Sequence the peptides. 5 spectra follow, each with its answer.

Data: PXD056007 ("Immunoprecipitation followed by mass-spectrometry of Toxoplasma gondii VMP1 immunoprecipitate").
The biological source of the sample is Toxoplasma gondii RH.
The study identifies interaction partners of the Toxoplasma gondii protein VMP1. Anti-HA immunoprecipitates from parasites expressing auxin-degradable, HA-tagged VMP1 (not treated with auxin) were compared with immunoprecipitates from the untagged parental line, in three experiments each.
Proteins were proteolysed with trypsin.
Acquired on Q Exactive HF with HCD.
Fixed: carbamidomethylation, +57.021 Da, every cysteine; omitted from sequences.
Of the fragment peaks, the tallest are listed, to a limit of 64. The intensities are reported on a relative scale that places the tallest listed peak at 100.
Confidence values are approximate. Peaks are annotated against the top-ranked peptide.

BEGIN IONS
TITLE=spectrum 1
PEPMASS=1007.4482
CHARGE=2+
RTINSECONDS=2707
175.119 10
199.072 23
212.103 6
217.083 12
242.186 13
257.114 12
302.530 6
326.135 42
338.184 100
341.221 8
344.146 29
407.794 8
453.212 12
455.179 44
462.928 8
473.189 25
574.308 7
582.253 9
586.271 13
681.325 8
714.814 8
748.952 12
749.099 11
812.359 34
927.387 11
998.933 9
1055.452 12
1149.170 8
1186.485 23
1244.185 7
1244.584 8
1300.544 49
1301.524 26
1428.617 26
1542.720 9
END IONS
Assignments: y1 +R 175.119 | y2 +Y 338.184 | y3 +D 453.212 | y4 +E 582.253 | y5 +V 681.325 | y6 +M 812.359 | y7 +D 927.387 | y8 +Q 1055.452 | y9 +M 1186.485 | y10 +N 1300.544 | y11 +K 1428.617 | y11^2+ 714.814 | b2 +[Formyl]-LD 257.114 | b3 +S 344.146 | b4 +E 473.189 | b5 +L 586.271 | b3-H2O 326.135 | b4-H2O 455.179 | prec-NH3^2+ 998.933 | internal-SE-H2O 199.072 | internal-SE 217.083 | internal-LK 242.186
Interpretation: [Formyl]-LDSELKNMQDMVEDYR
ID confidence: probable
Molecular formula: C83H132N22O32S2
Calculated monoisotopic mass: 2012.8819 Da

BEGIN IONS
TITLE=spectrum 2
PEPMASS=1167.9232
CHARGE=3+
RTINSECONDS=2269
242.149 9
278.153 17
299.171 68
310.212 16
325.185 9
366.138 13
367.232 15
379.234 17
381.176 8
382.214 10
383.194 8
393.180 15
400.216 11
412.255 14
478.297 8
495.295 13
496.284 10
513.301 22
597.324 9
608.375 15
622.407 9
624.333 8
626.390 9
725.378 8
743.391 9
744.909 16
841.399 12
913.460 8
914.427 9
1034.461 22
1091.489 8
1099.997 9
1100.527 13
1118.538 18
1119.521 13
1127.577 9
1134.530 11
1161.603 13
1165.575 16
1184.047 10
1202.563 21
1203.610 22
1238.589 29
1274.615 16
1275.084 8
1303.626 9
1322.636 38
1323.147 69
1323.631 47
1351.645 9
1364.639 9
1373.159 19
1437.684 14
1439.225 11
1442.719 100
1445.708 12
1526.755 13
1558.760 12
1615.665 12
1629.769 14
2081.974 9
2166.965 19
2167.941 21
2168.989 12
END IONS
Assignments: y2 +MK 278.153 | y3 +D 393.180 | y10 1118.538 | y13 +PAR 1442.719 | y19 2166.965 | y22^2+ +PIV 1238.589 | y24^2+ +PA 1322.636 | y25^2+ +T 1373.159 | y26^2+ +E 1437.684 | b3 +GLQ 299.171 | b4 +I 412.255 | b5 +T 513.301 | b6 +L 626.390 | y10-H2O 1100.527 | y25-NH3^2+ 1364.639 | b5-H2O 495.295 | b6-H2O 608.375 | internal-LQ 242.149 | internal-PIV 310.212 | internal-PAPI 379.234 | y24^2+ isotope 1323.147
Interpretation: GLQITLETPAPIVSCYQADPARPGQCLAVDMK picked at isotope +2
ID confidence: probable
Molecular formula: C151H247N41O48S3
Calculated monoisotopic mass: 3498.7309 Da

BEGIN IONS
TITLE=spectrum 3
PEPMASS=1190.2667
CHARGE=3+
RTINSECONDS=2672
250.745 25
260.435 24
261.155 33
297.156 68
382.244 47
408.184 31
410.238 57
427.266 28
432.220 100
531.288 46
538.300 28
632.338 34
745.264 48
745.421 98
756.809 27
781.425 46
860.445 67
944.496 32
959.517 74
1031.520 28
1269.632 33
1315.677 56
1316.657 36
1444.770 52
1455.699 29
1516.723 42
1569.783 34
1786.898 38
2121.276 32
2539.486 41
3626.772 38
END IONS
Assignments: y2 +NK 261.155 | y4 +GN 432.220 | y5 +V 531.288 | y6 +T 632.338 | y7 +L 745.421 | y8 +D 860.445 | y9 +V 959.517 | y12 +DQI 1315.677 | y16 1786.898 | y22^2+ 1269.632 | b4 297.156 | b5 +I 410.238 | b6 +Q 538.300 | b8 +KN[Deamidated] 781.425 | b9 +Y 944.496 | b10 +S 1031.520 | a5 382.244
Interpretation: GPAAIQKN[Deamidated]YSPYYNTIDDLKDQIVDLTVGNNK
ID confidence: probable
Molecular formula: C158H246N40O54
Calculated monoisotopic mass: 3567.7733 Da

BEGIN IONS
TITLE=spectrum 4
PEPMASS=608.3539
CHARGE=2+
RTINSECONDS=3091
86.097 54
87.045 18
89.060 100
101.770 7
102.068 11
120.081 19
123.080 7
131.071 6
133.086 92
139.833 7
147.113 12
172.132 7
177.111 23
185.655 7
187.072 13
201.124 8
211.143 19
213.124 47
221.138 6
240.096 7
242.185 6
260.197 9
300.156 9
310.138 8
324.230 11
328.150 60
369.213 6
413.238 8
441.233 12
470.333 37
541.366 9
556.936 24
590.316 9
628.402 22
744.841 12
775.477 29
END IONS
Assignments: y1 +K 147.113 | y2 +L 260.197 | y4 +PL 470.333 | y5 +A 541.366 | y6 +S 628.402 | y7 +F 775.477 | b2 +[Formyl]-LA 213.124 | b3 +D 328.150 | b4 +L 441.233 | y2-H2O 242.185 | b3-H2O 310.138 | a3 300.156 | a4 413.238 | internal-AD 187.072 | internal-PL 211.143 | internal-PLL 324.230 | internal-SAPL 369.213 | Imm-L/I 86.097 | Imm-F 120.081
Interpretation: [Formyl]-LADLFSAPLLK
ID confidence: probable
Molecular formula: C58H94N12O16
Calculated monoisotopic mass: 1214.6911 Da

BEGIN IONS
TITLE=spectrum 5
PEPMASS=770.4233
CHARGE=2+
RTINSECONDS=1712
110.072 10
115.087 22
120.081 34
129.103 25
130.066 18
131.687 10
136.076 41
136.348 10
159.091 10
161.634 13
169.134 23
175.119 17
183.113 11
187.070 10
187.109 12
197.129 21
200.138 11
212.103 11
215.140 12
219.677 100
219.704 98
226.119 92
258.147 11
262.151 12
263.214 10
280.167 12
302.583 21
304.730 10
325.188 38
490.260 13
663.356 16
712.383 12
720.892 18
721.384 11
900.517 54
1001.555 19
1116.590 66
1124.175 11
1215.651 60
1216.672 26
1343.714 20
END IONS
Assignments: y1 +R 175.119 | y2 +S 262.151 | y4 +EV 490.260 | y8 900.517 | y9 +T 1001.555 | y10 +S[Formyl] 1116.590 | y11 +V 1215.651 | y12 +Q 1343.714 | y13^2+ +P 720.892 | b2 +VP 197.129 | b3 +Q 325.188 | y12-H2O^2+ 663.356 | y13-NH3^2+ 712.383 | a2 169.134
Interpretation: VPQVS[Formyl]TPTLVEVSR
ID confidence: probable
Molecular formula: C67H114N18O23
Calculated monoisotopic mass: 1538.8304 Da